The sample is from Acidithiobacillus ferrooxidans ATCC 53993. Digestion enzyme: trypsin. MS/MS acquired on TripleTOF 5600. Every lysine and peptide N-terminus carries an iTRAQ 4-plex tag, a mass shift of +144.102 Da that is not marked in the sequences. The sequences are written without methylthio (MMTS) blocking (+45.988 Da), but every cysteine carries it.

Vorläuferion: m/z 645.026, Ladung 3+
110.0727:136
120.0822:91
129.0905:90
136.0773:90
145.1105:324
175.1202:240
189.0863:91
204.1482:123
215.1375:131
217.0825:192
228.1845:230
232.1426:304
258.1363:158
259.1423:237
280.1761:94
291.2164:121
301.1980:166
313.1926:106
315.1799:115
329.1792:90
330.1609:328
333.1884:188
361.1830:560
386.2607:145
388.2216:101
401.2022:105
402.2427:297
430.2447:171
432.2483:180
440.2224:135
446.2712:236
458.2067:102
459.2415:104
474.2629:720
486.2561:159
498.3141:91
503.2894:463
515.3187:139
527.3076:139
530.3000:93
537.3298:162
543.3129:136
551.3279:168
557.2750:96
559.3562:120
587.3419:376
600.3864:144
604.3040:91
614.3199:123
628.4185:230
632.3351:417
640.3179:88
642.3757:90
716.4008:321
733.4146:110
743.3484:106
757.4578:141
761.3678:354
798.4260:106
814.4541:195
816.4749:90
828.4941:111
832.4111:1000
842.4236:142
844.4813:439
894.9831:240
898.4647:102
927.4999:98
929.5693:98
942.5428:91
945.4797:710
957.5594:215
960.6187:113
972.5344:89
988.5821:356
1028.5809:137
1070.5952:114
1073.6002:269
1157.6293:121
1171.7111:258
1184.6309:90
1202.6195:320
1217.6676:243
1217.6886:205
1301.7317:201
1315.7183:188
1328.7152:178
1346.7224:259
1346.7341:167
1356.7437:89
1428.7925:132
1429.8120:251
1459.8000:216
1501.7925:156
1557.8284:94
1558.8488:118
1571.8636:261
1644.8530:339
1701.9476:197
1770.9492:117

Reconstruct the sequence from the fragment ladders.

Given a precursor m/z of 645.026 and a charge of 3+, the neutral mass equals 1932.056 Da.

In the y series, reading runs from the C-terminus and begins at water plus a proton (19.018):
y1 175.1202: +156.1024 = R
y(n) 432.2483: +257.1281 = possibly A + W (order not shown)
y(n) 503.2894: +71.0411 = A
y(n) 632.3351: +129.0457 = E
y(n) 761.3678: +129.0327 = E
y(n) 832.4111: +71.0433 = A
y(n) 945.4797: +113.0686 = L/I
y(n) 1217.6886: +272.2089 = K(+144.10)
y(n) 1346.7341: +129.0455 = E
y(n) 1459.8000: +113.0659 = L/I
Step from the final y ion to the whole peptide (MH+): 473.26 = unidentified residues

b series, N-terminal end first, starting from the mass of a proton (1.007):
b1 232.1426: +231.1353 = S with the terminal +144.10
b2 361.1830: +129.0404 = E
b3 474.2629: +113.0799 = L/I
b4 587.3419: +113.0790 = L/I
b5 716.4008: +129.0589 = E
b6 988.5821: +272.1813 = K(+144.10)
b(n) 1301.7317: +313.1496 = unidentified residues
b(n) 1558.8488: +257.1171 = possibly A + W, or E + Q (order not shown)
Remainder from the last b ion to MH+ minus water: 356.20 = unidentified residues

b 1558.8488 plus y 432.2483 differs from the neutral mass plus two protons by 57.03 = G
b 1558.8488 plus y 175.1202 differs from the neutral mass plus two protons by 200.10 = possibly L/I + S, or T + V (order not shown)

From these steps alone: SELLEKLAEEAG{200.10}R. Read L as L or I.

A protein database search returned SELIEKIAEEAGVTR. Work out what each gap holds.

200.10 = VT (calculated 200.116)
The peptide's calculated mass is 1932.077 Da.

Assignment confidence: 0.99
Identified fragments: y1 = 175.1202, a1 = 204.1482, b1 = 232.1426, y2-NH3 = 259.1423, int AGVT = 329.1792, a2 = 333.1884, b2 = 361.1830, y4 = 432.2483, a3 = 446.2712, b3 = 474.2629, y5-NH3 = 486.2561, y5 = 503.2894, b7 2+ = 551.3279, a4 = 559.3562, b4 = 587.3419, y6-H2O = 614.3199, y6 = 632.3351, b9-H2O 2+ = 642.3757, b5 = 716.4008, y7 = 761.3678, y8 = 832.4111, y9-H2O = 927.4999, y9 = 945.4797, b6 = 988.5821, y10 = 1217.6886, b9 = 1301.7317, y11-H2O = 1328.7152, y11 = 1346.7341, y12 = 1459.8000, b12 = 1558.8488, y14 = 1701.9476